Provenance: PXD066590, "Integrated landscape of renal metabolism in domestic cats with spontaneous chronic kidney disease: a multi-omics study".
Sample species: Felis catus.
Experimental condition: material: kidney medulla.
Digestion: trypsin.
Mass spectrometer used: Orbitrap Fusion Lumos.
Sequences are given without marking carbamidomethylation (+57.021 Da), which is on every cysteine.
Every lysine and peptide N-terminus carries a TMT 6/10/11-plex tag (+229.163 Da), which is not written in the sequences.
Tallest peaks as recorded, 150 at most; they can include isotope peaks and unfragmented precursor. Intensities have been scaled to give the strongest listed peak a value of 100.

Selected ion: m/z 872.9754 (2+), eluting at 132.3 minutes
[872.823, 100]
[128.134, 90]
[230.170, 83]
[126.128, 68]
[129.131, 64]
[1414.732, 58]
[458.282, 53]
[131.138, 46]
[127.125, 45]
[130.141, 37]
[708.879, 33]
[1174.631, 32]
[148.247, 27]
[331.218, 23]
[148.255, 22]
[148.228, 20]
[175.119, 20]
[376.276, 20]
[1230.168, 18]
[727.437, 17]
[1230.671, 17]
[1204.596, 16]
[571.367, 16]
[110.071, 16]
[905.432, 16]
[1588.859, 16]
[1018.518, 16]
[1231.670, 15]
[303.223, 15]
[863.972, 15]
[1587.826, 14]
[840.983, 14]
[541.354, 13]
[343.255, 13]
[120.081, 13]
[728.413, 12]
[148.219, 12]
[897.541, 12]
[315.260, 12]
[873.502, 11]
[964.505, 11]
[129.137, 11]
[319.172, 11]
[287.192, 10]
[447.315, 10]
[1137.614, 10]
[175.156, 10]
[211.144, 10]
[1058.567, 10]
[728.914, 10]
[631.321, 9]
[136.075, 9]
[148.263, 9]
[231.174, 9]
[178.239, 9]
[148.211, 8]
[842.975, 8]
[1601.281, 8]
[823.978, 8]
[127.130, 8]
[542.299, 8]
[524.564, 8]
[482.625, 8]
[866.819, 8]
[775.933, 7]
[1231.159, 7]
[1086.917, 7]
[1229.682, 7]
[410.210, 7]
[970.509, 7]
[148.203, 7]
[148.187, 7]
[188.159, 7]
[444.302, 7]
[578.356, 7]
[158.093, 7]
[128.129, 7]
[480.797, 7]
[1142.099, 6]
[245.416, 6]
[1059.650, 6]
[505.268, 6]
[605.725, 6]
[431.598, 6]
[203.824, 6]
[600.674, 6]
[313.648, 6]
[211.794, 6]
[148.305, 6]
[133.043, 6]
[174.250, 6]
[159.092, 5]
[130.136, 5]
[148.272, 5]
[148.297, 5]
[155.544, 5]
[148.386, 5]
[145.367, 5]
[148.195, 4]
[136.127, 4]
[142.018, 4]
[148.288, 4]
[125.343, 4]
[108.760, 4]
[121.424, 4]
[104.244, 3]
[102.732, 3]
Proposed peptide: TPLWIGLASEEGSR
Confidence: 0.99
Formula: C75[13C]4H126N19[15N]O24
From protein: Mannose receptor C type 2 (MRC2, A0ABI7YSA7)
Organism: Felis catus
Matched peaks: 128.134 = reporter ion, 230.170 = intact tag, 126.128 = reporter ion, 129.131 = reporter ion, 1414.732 = y13, 131.138 = reporter ion, 127.125 = reporter ion, 130.141 = reporter ion, 331.218 = b1, 175.119 = y1, 727.437 = b4, 1204.596 = y11, 905.432 = y9, 1018.518 = y10, 303.223 = a1, 863.972 = prec-H2O++, 541.354 = b3, 897.541 = b6, 129.137 = reporter ion, 319.172 = y3, 231.174 = intact tag isotope, 127.130 = reporter ion, 158.093 = y1-NH3, 128.129 = reporter ion, 159.092 = imm(W), 130.136 = reporter ion